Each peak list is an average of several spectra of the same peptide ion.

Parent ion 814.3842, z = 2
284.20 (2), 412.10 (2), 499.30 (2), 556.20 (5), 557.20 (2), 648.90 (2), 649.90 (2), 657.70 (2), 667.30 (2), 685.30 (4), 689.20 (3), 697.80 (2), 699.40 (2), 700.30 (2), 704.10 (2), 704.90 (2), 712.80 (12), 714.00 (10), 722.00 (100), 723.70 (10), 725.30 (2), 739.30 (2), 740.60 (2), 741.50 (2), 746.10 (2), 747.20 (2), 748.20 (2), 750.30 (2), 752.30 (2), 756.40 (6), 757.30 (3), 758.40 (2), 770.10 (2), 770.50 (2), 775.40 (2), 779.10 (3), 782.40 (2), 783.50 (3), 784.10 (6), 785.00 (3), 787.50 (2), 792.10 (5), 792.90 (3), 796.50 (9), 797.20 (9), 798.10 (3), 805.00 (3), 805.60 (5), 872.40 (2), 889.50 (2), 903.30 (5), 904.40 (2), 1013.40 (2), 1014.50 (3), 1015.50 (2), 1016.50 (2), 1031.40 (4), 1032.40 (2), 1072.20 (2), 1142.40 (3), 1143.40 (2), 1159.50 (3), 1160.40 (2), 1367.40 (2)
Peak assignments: y(5) (556.20), y(6) +E (685.30), y(7) +A (756.40), y(8) +F (903.30), y(9) +Q (1031.40), y(10) +Q (1159.50), y(12)^2+ +PW (722.00), b(6) (725.30), y(9)-NH3 (1014.50), y(10)-NH3 (1142.40), b(12)^2+ or y(12)-H2O^2+ (712.80), y(5) isotope (557.20), y(7) isotope (757.30), y(8) isotope (904.40), y(9)-NH3 isotope (1015.50), y(9) isotope (1032.40), y(10)-NH3 isotope (1143.40), y(10) isotope (1160.40)
Ranking: {"ANPWQQFAETHNKG": "99%"}
Modifications: none; Elemental formula: C72H102N22O22; Calculated mass: 1626.7539 Da; Cleavages seen: 7 of 13

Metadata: Taxon: Escherichia coli. Fragmented using CID. Fragment tolerance: 0.5 m/z.